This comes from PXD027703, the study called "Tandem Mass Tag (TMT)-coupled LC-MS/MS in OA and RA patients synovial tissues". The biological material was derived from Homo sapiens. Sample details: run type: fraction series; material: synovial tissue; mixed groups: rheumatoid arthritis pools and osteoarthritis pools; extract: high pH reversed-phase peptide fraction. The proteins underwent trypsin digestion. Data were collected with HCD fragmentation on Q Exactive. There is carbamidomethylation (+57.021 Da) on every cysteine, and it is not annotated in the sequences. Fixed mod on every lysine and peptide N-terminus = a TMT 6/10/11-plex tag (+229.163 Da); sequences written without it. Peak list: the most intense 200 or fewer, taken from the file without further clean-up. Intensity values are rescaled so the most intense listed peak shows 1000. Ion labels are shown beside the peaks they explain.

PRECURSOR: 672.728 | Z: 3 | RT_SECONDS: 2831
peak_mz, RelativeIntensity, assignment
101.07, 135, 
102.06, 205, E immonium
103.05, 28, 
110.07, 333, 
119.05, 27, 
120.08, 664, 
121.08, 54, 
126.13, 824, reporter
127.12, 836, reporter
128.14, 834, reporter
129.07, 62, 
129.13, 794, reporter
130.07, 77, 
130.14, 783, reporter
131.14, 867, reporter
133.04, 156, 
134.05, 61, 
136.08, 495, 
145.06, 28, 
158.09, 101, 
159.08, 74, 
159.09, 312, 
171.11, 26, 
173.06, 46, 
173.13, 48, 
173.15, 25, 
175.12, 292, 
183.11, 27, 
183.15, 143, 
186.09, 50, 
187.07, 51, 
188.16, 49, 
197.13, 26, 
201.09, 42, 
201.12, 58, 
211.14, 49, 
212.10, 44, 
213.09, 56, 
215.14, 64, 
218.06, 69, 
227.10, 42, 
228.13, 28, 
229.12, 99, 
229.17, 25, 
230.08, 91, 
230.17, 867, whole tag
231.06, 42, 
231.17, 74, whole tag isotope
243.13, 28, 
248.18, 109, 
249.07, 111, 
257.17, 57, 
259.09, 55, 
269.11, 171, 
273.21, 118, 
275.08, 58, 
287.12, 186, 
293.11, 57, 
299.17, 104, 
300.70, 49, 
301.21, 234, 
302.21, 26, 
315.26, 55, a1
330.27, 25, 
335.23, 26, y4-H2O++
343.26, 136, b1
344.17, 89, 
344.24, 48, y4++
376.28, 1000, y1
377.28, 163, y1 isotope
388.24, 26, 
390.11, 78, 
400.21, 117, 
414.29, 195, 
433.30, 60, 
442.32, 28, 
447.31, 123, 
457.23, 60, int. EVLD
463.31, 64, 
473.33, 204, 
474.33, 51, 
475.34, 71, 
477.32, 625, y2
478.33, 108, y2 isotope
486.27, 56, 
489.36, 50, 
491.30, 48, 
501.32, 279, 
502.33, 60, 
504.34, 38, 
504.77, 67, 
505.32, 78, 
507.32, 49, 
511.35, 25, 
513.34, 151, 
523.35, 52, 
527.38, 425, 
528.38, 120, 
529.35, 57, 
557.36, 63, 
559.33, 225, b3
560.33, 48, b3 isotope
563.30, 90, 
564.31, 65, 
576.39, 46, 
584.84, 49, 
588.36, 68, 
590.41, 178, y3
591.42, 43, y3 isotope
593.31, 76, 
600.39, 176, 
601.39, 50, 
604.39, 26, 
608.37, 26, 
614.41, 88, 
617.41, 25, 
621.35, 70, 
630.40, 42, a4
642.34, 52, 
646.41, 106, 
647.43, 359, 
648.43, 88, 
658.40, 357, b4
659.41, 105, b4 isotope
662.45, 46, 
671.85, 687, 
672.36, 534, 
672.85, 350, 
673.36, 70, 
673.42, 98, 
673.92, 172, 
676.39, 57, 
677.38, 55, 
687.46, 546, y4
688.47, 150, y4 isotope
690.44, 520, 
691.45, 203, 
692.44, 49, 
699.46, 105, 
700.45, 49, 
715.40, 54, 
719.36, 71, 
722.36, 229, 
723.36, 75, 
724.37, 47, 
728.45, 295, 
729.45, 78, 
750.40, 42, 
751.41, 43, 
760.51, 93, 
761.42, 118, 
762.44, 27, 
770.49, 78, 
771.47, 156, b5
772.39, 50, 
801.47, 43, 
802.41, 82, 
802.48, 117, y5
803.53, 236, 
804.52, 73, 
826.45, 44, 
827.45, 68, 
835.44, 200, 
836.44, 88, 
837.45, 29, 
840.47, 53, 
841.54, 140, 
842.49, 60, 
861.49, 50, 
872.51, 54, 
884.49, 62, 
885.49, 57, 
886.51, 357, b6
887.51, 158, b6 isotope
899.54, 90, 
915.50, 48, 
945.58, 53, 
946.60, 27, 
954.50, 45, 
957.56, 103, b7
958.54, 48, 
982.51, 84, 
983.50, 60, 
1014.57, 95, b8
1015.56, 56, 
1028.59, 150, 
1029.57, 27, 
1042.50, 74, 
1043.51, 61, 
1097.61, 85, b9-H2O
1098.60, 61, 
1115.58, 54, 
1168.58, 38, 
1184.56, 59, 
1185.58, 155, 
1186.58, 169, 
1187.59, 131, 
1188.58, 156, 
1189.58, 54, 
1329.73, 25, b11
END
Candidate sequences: {"ISEVLDAGTVDPLTK": "99%"}
Formula: C84[13C]8H156N18[15N]2O29
Theoretical neutral mass: 2015.1556 Da
Intensity explained: 39%
Bond coverage: 12 of 14
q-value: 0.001
From protein: Serpin B8 (SERPINB8, P50452)
Taxon: Homo sapiens
Precursor neutral mass: 2015.162 Da
Likely interfering peptide: AYEELFWR, 2+, precursor 671.85. Ions: y1 175.12, b3 593.31, b4 722.36, y5 750.40, b5 835.44, b6 982.51